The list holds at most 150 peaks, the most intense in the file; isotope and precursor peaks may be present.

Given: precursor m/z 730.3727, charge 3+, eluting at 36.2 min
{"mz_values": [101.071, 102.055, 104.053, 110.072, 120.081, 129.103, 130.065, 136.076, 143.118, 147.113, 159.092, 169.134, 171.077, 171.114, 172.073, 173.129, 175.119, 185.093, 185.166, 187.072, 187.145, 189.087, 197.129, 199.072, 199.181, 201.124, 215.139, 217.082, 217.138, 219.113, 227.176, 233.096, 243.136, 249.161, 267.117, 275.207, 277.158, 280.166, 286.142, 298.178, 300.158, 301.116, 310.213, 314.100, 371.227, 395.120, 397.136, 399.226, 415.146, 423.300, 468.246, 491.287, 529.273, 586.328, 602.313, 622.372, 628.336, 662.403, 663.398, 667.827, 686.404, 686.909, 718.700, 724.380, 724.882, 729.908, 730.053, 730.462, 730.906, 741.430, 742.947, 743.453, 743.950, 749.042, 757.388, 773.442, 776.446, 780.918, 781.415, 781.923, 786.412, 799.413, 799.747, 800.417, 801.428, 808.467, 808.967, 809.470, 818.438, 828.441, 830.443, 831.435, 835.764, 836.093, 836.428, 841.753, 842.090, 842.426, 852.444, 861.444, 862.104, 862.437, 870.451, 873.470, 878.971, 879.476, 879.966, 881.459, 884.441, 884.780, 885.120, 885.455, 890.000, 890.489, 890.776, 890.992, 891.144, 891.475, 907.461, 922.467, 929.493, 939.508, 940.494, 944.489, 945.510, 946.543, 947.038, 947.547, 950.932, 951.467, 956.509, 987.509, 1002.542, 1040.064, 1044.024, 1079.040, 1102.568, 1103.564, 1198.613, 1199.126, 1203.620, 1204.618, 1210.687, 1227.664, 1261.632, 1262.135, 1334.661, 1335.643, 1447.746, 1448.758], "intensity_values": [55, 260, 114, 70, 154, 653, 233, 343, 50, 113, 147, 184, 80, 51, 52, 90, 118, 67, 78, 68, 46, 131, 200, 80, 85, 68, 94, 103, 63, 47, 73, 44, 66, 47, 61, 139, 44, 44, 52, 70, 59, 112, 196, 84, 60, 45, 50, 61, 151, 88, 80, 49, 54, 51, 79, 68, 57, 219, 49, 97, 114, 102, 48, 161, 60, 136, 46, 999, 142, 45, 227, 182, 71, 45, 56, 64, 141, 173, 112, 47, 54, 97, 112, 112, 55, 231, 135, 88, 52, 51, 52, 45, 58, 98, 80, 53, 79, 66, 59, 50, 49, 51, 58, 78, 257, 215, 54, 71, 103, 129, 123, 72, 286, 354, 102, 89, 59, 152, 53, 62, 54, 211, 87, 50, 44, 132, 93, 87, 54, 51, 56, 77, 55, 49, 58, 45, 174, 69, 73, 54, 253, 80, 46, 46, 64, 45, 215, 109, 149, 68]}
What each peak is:
175.119,y1
662.403,y5
776.446,y6
939.508,y7
1102.568,y8
1203.620,y9
602.313,y9 2+
1334.661,y10
667.827,y10 2+
1447.746,y11
724.380,y11 2+
780.918,y12 2+
830.443,y13 2+
878.971,y14 2+
929.493,y15 2+
217.082,b2
922.467,y7-NH3
870.451,y14-NH3 2+
199.072,b2-H2O
314.100,b3-H2O
415.146,b4-H2O
102.055,a1
189.087,a2
280.166,internal-TPV-H2O
298.178,internal-TPV
310.213,internal-PVI
423.300,internal-PVIL
104.053,immonium M
136.076,immonium Y
724.882,y11 2+ isotope
781.415,y12 2+ isotope
781.923,y12 2+ 2nd isotope
879.476,y14 2+ isotope
1103.564,y8 isotope
1204.618,y9 isotope
1448.758,y11 isotope
Best candidate: ESDTPVILMTYYNPVYKR
How sure: confident
Alternative assignments: none in contention
Modified residues: none | Monoisotopic mass: 2188.0874 Da | Precursor error: +4.0 ppm | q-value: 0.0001 | Taxon: Methanococcus maripaludis | Neutral mass: 2188.096 Da

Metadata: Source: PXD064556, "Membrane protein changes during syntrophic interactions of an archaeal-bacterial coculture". Organisms in this study: Nitratidesulfovibrio vulgaris str. Hildenborough and Methanococcus maripaludis S2. Proteolytic enzyme: trypsin. Spectra were acquired by HCD fragmentation; the instrument was Orbitrap Exploris 480.